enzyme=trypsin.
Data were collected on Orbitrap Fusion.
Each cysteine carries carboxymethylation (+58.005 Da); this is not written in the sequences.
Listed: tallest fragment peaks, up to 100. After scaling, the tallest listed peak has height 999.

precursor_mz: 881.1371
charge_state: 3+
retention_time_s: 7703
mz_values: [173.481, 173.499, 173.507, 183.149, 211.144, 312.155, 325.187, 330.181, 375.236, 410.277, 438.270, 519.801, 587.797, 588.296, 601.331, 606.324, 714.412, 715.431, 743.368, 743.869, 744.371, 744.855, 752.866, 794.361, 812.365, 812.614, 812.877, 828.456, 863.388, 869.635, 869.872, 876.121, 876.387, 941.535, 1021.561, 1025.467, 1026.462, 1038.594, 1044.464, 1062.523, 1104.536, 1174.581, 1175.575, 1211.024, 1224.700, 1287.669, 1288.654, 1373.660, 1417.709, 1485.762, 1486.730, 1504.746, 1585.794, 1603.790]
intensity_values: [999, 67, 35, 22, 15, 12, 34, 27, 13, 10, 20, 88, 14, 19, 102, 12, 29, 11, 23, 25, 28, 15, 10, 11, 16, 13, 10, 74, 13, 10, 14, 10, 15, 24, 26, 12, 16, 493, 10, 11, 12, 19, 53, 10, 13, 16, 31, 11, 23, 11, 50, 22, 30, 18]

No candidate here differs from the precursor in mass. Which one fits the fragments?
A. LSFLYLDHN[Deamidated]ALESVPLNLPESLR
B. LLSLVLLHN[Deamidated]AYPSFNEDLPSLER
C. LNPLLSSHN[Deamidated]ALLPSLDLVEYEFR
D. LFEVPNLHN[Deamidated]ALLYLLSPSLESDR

Select A (LSFLYLDHN[Deamidated]ALESVPLNLPESLR).

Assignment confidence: strong, 90%
Peak labels: 1038.594 y9 | 601.331 y5 | 519.801 y9++ | 828.456 y7 | 1175.575 b10 | 1486.730 b13-H2O | 325.187 int. PLN | 1288.654 b11 | 1585.794 b14-H2O | 714.412 y6 | 744.371 b13-NH3++ | 330.181 b3-H2O | 1021.561 y9-NH3 | 743.869 b13-H2O++ | 941.535 y8 | 1417.709 b12 | 183.149 int. PL-CO | 1504.746 b13 | 438.270 int. PLNL | 588.296 b10++ | 1603.790 b14 | 211.144 int. PL | 375.236 y3 | 1224.700 y11 | 606.324 b5-H2O | 1104.536 b9 | 752.866 b13++